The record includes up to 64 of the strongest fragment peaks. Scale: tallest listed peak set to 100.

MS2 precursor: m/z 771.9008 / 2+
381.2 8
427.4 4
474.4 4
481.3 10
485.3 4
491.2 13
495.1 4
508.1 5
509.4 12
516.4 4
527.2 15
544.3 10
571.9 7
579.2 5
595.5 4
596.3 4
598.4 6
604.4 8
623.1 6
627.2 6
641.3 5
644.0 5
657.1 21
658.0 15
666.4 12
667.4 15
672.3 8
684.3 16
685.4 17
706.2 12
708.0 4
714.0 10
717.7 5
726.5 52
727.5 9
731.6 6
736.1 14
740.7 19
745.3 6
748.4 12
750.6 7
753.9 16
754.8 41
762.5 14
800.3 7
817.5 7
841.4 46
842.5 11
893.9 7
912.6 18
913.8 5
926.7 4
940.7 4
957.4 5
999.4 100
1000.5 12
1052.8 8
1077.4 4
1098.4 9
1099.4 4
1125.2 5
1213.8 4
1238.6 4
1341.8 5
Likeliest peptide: STAANVSADPLNNLR
How sure: very likely, 90%
Modifications: none
Theoretical neutral mass: 1541.7798 Da
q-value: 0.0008
From protein: Ribosome production factor 2 homolog (Tb07.8P12.350, Q57U27)
Location: 288-302
Precursor neutral mass: 1541.787 Da
Order taken from the database: S1-N5, P10-R15
Peak identities:
* 726.5 = y6
* 841.4 = y7
* 912.6 = y8
* 999.4 = y9
* 1098.4 = y10
* 544.3 = b6
* 817.5 = b9
* 427.4 = b5-18
* 527.2 = b6-17
* 684.3 = b8-18
* 685.4 = b8-17
* 800.3 = b9-17
* 1238.6 = b13-17
* 727.5 = y6 isotope
* 842.5 = y7 isotope
* 1000.5 = y9 isotope
* 1099.4 = y10 isotope

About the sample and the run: Source organism: Trypanosoma brucei. Experimental condition: material: cell lysate; treatment: affinity pull-down with TbUMSBP2 bait; extract: high-salt eluate, SDS-PAGE gel band, tryptic digest. Protease: trypsin. Acquisition details: instrument LTQ Orbitrap, fragmentation CID. Fragment m/z values are accurate only to about 0.5.